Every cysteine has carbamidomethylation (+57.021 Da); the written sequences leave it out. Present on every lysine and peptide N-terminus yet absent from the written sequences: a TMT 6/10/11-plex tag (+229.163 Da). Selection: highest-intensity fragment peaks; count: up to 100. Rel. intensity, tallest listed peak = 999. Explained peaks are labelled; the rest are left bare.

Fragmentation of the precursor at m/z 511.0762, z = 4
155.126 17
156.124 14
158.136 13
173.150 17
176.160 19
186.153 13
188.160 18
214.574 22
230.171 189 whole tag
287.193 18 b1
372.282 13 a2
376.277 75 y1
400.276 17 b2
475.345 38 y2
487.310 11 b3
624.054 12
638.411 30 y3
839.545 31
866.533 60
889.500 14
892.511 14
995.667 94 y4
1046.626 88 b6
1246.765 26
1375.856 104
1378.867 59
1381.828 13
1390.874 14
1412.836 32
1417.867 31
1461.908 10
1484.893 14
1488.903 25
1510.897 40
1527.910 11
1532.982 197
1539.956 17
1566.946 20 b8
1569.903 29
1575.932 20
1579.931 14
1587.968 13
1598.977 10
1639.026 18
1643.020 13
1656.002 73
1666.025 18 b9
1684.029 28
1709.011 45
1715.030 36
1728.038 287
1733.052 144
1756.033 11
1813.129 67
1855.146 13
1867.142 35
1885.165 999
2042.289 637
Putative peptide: GLSSKDKYVK
Confidence: 0.90
Mods: only the fixed ones
Molecular formula: C82[13C]16H165N17[15N]4O24
Precursor mass error: +0.1 ppm
From protein: Extended synaptotagmin-1 (ESYT1, Q9BSJ8)
Position in protein: 340-349
Organism: Homo sapiens
Order taken from the database: S4-D6

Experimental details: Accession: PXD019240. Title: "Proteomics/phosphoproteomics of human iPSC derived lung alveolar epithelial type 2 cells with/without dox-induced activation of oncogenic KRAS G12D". The sample was obtained from Homo sapiens. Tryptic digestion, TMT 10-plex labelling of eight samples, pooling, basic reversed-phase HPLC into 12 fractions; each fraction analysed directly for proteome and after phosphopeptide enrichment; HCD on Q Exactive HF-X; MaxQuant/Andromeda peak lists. Sample details: strain: iPSC line with NKX2-1 GFP and SFTPC tdTomato reporters; material: iPSC-derived alveolar epithelial type 2 cells; genotype: doxycycline-inducible KRAS G12D in AAVS1; extract: whole proteome; tmt mix: doxycycline vs vehicle. Proteins were digested with trypsin. Analysis was carried out on Q Exactive HF-X. These are deconvoluted peaks, so an ion of higher charge, the precursor included, can appear at its 1+ m/z.